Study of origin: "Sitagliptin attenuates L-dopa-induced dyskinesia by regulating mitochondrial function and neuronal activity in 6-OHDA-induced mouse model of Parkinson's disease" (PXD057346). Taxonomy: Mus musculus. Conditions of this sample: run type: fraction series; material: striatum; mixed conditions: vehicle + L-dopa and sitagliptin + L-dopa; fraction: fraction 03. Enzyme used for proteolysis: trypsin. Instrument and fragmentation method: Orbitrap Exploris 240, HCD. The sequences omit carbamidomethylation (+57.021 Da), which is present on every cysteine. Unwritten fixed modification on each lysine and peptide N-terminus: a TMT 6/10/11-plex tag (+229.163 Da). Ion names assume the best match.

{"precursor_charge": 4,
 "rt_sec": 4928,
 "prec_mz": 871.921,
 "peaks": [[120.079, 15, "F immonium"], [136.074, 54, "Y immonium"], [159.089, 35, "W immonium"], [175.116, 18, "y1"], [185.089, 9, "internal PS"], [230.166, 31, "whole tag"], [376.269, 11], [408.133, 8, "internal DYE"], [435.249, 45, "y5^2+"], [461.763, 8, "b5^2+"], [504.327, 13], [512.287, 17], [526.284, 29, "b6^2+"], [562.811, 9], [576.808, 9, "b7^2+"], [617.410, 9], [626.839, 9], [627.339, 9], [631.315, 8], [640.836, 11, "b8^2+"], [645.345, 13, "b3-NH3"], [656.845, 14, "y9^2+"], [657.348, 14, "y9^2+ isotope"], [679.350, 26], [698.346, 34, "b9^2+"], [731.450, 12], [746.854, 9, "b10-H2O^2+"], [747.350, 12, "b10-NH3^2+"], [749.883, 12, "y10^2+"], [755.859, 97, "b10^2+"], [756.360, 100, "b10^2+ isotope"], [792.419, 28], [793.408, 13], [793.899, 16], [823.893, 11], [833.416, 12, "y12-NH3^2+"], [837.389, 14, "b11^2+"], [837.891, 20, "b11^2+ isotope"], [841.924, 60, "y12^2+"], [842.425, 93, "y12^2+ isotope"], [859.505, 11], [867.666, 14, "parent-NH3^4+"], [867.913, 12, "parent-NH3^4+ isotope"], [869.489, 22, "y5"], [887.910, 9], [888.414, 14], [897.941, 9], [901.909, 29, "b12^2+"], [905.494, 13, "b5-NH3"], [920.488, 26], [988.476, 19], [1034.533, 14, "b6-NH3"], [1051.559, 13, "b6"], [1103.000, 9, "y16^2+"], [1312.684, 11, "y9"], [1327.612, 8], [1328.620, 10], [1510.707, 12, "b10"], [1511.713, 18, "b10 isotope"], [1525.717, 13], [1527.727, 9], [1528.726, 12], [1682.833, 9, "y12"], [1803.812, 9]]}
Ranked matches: {"FREFLETQDDYEPSWSLQDKYSSR": 0.99}
Mods: only the fixed ones
Calculated mass: 3483.6989 Da
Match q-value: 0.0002
From protein: ADP-ribosylation factor GTPase-activating protein 1 (Arfgap1, Q9EPJ9)
Residues: 83-106
Taxon: Mus musculus
Observed mass: 3483.655 Da
Likely also present: YAGSALQYEDVGTAVQNLQK [z=3] - 376.269 [y1]; 504.327 [y2]; 617.410 [y3]; 679.350 [b5]; 731.450 [y4]; 859.505 [y5]; 920.488 [b7]; 1327.612 [b10]